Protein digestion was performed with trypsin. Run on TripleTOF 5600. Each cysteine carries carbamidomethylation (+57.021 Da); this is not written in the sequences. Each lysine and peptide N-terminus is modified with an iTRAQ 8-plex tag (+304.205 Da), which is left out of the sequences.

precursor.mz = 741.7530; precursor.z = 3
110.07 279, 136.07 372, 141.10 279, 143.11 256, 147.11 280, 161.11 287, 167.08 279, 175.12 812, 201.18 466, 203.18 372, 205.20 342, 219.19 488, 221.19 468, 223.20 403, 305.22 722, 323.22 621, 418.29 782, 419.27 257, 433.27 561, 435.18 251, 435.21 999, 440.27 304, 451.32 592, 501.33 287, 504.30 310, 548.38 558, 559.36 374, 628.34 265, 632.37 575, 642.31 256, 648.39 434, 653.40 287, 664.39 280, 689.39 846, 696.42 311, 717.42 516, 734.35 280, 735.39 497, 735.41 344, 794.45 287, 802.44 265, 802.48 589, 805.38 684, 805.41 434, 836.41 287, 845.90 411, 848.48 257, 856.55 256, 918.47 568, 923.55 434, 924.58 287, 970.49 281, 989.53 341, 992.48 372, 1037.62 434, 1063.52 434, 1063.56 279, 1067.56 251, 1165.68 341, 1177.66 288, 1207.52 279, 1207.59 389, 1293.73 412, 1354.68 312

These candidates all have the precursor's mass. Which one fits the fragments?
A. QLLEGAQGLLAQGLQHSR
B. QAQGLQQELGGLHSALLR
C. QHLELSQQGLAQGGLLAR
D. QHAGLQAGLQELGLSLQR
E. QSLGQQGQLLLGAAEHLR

B. Matched b and y ions: 2 for A, 11 for B, 2 for C, 2 for D and 2 for E.

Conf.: near certain, 99%
Fragment annotation:
110.07 imm H
175.12 y1
305.22 cleaved tag
433.27 b1
504.30 b2
559.36 y5
632.37 b3
689.39 b4
696.42 y6
802.48 b5
923.55 y9
1165.68 y11
1293.73 y12